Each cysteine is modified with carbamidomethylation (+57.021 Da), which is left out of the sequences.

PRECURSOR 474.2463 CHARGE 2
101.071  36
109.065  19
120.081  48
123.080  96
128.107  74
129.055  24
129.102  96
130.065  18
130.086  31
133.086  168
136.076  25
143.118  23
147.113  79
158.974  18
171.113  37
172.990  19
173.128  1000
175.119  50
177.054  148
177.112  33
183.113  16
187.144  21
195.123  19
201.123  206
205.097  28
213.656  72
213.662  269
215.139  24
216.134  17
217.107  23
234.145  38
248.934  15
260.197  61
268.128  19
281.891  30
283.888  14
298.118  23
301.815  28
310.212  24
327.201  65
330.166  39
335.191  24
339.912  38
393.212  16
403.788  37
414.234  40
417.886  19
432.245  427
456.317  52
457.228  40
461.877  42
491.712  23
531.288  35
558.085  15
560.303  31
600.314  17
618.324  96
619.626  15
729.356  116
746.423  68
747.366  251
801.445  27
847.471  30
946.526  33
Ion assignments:
129.102,y1-H2O
130.086,y1-NH3
147.113,y1
173.128,a2
183.113,b2-H2O
201.123,b2
216.134,y2-H2O
234.145,y2
330.166,b3
335.191,y3
414.234,y4-H2O
432.245,y4
600.314,y5-H2O
618.324,y5
729.356,y6-H2O
747.366,y6
Proposed sequence: TVEWPTSK (99%)
Calculated mass: 946.4760 Da | Precursor mass error: +2.2 ppm | Intensity explained: 54% | Bonds covered: 6 of 7 | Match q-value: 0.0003 | Organism: Synechocystis sp. | Residues whose order the peaks leave open: T1-V2

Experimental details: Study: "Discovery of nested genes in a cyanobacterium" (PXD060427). The sample derives from Synechocystis sp. PCC 6803. The study combined ribosome profiling and deep proteomics to identify nested genes in the cyanobacterium Synechocystis sp. PCC 6803. FLAG-tagged proteins, including nested-gene products and their host-gene products, with sfGFP-FLAG as control, were expressed from a rhamnose-inducible plasmid and subjected to anti-FLAG co-immunoprecipitation in triplicate. High-density culture, rhamnose induction 24 h, bead lysis, DDM solubilisation, anti-FLAG M2 co-IP, FLAG peptide elution; Lys-C/trypsin digestion, StageTip cleanup; EASY-nLC 1200 C18 36 min gradient, Q Exactive HF DDA top7 HCD. Sample details: strain: PCC 6803; material: cells; genotype: wild type with plasmid pVZ322S expressing Slr1079-3xFLAG; treatment: bait: Slr1079-3xFLAG; time: 24 h after rhamnose induction; medium: CD medium (high-density cultivation); extract: anti-FLAG co-immunoprecipitation eluate. Protease for the digest: trypsin. Note that the instrument was Q Exactive HF. Note that fragments of known charge are reported as if singly charged.